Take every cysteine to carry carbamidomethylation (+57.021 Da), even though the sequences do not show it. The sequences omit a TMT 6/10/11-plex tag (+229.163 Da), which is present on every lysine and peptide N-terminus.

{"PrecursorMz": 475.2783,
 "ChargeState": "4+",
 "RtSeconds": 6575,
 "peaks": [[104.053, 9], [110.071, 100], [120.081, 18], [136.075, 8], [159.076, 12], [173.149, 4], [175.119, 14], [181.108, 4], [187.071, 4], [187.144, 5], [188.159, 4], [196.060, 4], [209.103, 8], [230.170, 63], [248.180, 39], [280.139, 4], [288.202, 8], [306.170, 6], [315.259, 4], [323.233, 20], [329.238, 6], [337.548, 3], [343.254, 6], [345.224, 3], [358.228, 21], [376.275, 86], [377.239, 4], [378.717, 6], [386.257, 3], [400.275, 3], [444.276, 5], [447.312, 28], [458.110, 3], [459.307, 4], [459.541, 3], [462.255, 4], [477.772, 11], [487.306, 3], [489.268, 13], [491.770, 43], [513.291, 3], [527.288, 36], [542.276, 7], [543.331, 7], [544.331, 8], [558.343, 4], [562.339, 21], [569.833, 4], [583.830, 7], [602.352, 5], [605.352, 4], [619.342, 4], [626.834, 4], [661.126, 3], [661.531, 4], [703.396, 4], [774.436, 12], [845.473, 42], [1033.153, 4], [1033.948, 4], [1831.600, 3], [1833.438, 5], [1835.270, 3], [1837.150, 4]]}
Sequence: QMLTAAHALAVDAK (very high)
PTMs: only the fixed ones
Chemical formula: C78[13C]8H146N20[15N]2O23S
Monoisotopic mass: 1897.0861 Da
Explained intensity: 66%
Stretches of unproven order: A10-V11
Peak assignments:
* 104.053 = Imm-M
* 110.071 = Imm-H
* 159.076 = internal DA-CO
* 181.108 = internal AH-CO
* 187.071 = internal DA
* 209.103 = internal AH
* 230.170 = tag ion
* 280.139 = internal AAH
* 358.228 = b1
* 376.275 = y1
* 447.312 = y2
* 489.268 = b2
* 491.770 = b7^2+
* 527.288 = b8^2+
* 544.331 = y3-H2O
* 562.339 = y3
* 583.830 = b9^2+
* 602.352 = b3
* 703.396 = b4
* 774.436 = b5
* 845.473 = b6

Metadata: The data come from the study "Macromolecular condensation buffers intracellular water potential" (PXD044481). The specimen is from Mus musculus. Conditions of this sample: material: primary lung fibroblasts; tmt channels: control, hypoosmotic, hyperosmotic, low temperature, high temperature (duplicates) mixed in one run. For digestion, trypsin was used. MS2 spectra: HCD, acquired on Q Exactive.